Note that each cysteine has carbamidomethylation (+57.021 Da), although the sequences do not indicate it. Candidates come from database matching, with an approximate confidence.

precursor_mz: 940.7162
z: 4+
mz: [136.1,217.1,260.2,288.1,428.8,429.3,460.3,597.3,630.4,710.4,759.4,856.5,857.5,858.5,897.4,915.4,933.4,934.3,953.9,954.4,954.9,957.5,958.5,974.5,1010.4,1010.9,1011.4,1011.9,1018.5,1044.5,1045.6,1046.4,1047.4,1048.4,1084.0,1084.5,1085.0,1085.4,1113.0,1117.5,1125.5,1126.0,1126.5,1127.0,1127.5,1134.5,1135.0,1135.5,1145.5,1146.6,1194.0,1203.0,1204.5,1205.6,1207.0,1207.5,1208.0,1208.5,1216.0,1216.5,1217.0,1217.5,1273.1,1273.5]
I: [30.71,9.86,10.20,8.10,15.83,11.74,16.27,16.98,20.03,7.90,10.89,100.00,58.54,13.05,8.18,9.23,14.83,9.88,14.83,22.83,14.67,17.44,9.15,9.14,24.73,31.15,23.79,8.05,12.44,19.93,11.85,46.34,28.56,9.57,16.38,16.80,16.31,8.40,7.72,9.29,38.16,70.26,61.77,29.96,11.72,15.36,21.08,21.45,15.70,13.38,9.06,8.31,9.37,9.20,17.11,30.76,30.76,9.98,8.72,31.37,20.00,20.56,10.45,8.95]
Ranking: {"SEAYEESHIPDAVNLHNIFTYLATSTPEGIAELK": "99%"}
Modifications: none | Monoisotopic mass: 3758.8316 Da | Precursor error: +1.1 ppm | Organism: Trichodesmium erythraeum | Stretches of unproven order: S1-E2, Y4-H8, P10-H16, Y21-L22, G29-I30, A31-E32, L33-K34
Fragment matches:
260.2 → y2+
460.3 → y4+
630.4 → y6+
759.4 → y7+
856.5 → y8+
428.8 → y8++
957.5 → y9+
1044.5 → y10+
1145.5 → y11+
217.1 → b2+
288.1 → b3+
933.4 → b8+
1046.4 → b9+
897.4 → b16++
954.4 → b17++
1010.9 → b18++
1084.5 → b19++
1134.5 → b20++
1273.1 → b22++
915.4 → b8-H2O+
1018.5 → a9+
1125.5 → b10-H2O+ or b20-H2O++
1216.0 → b21++ or y22++
136.1 → Y immonium
857.5 → y8+ 13C
934.3 → b8+ 13C
958.5 → y9+ 13C
1045.6 → y10+ 13C
1047.4 → b9+ 13C
1146.6 → y11+ 13C

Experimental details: Sample species: Trichodesmium erythraeum IMS101. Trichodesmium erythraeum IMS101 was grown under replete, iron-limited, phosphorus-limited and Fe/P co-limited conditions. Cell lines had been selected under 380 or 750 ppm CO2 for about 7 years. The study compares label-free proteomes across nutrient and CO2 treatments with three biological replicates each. Experimental condition: strain: IMS101. For digestion, trypsin was used. The instrument used was Orbitrap Fusion. Fragment masses are of low resolution, good to about 0.5 m/z.